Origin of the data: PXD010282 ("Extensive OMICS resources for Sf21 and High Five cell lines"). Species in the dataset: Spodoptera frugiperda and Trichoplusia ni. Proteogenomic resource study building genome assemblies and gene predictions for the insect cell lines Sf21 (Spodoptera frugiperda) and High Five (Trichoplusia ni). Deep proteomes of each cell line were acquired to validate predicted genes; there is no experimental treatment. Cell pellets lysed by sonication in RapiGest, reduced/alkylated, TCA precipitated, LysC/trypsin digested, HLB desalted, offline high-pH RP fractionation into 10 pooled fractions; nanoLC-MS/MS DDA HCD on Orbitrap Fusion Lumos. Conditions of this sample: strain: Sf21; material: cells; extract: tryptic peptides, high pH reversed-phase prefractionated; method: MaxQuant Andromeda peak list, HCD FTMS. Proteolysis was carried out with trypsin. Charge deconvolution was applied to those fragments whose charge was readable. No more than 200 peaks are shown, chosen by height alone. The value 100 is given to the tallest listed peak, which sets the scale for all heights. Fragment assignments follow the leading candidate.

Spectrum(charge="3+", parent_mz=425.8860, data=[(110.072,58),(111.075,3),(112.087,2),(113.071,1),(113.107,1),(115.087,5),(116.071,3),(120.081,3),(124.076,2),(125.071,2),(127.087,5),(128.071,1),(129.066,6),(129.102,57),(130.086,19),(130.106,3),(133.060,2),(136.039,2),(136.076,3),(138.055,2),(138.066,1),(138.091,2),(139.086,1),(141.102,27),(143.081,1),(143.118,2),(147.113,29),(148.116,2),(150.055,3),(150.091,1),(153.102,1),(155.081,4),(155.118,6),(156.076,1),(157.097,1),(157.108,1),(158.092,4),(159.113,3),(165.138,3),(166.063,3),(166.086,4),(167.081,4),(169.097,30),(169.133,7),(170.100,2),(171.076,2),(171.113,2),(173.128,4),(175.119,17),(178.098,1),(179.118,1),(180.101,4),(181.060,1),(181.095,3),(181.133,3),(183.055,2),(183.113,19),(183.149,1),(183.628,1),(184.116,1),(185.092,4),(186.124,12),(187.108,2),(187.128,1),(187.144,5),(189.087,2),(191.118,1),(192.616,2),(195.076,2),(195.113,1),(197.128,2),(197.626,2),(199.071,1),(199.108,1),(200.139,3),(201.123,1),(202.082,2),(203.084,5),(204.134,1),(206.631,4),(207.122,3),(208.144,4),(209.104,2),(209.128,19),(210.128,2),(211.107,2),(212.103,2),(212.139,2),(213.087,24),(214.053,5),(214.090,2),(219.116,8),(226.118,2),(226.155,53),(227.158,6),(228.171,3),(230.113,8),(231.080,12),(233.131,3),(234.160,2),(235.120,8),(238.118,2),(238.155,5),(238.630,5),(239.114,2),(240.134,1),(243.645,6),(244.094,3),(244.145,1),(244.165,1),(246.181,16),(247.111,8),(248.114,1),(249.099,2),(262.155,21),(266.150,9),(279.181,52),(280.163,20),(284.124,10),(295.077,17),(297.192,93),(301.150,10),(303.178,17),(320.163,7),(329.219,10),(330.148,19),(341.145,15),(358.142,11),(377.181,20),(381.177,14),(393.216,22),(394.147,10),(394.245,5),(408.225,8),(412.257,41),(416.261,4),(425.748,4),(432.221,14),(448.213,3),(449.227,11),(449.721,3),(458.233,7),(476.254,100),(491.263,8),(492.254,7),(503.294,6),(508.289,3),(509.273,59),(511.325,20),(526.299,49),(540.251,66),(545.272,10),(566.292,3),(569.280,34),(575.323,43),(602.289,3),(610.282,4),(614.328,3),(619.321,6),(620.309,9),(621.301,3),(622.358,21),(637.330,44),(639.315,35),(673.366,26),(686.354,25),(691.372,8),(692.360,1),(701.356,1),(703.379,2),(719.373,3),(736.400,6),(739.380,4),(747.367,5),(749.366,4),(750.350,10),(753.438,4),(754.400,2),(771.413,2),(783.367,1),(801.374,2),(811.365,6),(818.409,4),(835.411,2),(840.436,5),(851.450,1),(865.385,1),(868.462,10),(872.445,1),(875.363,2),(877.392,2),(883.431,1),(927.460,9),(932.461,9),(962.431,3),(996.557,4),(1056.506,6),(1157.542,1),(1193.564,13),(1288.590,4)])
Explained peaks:
147.113,y1
246.181,y2
393.216,y3
540.251,y4
639.315,y5
320.163,y5^2+
226.155,b2
297.192,b3
394.245,b4
197.626,b4^2+
509.273,b5
637.330,b6
736.400,b7
883.431,b8
129.102,y1-18
130.086,y1-17
228.171,y2-18
329.219,y3-64
476.254,y4-64
575.323,y5-64
703.379,y6-64
750.350,y6-17
818.409,y7-64
865.385,y7-17
962.431,y8-17
208.144,b2-18
209.128,b2-17
279.181,b3-18
280.163,b3-17
491.263,b5-18
619.321,b6-18
620.309,b6-17
719.373,b7-17
266.150,internal PAP
284.124,internal APD
341.145,internal PDQ
381.177,internal PAPD
394.147,internal VM[+15.9949]M[+15.9949]
130.106,y1-18 isotope
148.116,y1 isotope
227.158,b2 isotope
Peptide call: KPAPDQVM[+15.9949]M[+15.9949]VK
ID confidence: 99%
PTMs: oxidation on M8 and oxidation on M9 | Precursor error: -0.1 ppm | Intensity explained: 47% | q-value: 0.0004 | Precursor neutral mass: 1274.636 Da | Stretches of unproven order: K1-P2